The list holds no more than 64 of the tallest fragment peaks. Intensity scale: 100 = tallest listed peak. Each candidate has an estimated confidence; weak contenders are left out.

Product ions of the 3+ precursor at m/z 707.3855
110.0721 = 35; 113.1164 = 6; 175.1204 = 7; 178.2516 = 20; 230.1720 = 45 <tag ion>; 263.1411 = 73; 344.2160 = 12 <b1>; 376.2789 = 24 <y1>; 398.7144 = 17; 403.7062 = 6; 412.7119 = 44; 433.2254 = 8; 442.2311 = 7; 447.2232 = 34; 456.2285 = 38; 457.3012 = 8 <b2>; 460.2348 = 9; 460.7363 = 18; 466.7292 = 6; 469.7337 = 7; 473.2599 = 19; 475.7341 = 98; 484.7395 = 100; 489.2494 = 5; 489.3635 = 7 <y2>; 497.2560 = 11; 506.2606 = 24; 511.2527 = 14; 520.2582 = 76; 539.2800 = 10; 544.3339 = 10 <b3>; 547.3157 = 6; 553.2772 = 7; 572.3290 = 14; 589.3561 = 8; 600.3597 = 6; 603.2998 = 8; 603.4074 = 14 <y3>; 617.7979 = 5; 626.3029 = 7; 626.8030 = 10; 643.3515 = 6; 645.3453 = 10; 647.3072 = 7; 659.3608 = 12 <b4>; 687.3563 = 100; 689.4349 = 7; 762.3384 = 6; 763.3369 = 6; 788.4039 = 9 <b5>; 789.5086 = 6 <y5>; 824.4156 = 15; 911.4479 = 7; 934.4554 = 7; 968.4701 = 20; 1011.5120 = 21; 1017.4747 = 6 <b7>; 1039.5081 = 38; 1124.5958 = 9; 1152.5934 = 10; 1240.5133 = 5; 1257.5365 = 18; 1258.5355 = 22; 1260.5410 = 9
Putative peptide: [TMT6plex]-NISDENDNSLSVNLK[TMT6plex], probable
Mods: a TMT 6/10/11-plex tag on the N-terminus and a TMT 6/10/11-plex tag on K15
Error: +8.7 ppm
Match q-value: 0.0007
From protein: Abortive phage infection protein C-terminal domain-containing protein (Dhaf_2826, B8FXD1)
Species: Desulfitobacterium hafniense
Order not shown by the fragments: N6-D7, N8-L10, S11-V12

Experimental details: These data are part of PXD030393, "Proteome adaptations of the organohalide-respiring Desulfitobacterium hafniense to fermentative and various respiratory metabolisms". organism=Desulfitobacterium hafniense DCB-2. Experimental condition: strain: DCB-2; material: cells; extract: OFF-Gel peptide fraction; fraction: 01. Digested with trypsin. Acquisition: HCD on Orbitrap Fusion Lumos.